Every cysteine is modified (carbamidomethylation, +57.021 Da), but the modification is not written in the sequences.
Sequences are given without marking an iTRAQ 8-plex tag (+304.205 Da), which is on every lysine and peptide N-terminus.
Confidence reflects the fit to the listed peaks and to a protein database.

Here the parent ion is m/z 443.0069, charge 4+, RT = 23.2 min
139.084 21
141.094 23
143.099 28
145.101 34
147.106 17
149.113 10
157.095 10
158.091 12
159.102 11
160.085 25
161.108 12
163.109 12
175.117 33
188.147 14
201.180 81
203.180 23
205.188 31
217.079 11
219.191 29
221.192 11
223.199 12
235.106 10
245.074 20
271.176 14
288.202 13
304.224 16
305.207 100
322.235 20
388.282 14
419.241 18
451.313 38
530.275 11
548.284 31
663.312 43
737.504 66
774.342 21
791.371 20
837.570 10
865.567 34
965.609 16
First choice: KQLQDEMLR
Est. probability: 0.99
Precursor mass error: -8.0 ppm; Bonds covered: 8 of 8; From protein: Prelamin-A/C (Lmna, P48678); Residues: 181-189; Neutral mass: 1767.998 Da
Assignments: 175.117 (y1), 288.202 (y2), 419.241 (y3), 548.284 (y4), 663.312 (y5), 791.371 (y6), 737.504 (b1), 865.567 (b2), 158.091 (y1-NH3), 271.176 (y2-NH3), 530.275 (y4-H2O), 774.342 (y6-NH3), 837.570 (a2)

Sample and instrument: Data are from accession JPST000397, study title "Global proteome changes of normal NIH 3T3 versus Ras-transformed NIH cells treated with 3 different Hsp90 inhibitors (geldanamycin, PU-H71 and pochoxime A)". Source organism: Mus musculus. Experimental condition: material: cultured fibroblast cells; time: 24 h treatment; medium: DMEM with 10% fetal bovine serum; mixed in run: normal NIH-3T3 and Ras-transformed NIH-3T3 cells treated with vehicle (DMSO), geldanamycin, PU-H71 or pochoxime A. The peptides result from digestion with trypsin. The instrument in this experiment was TripleTOF 5600.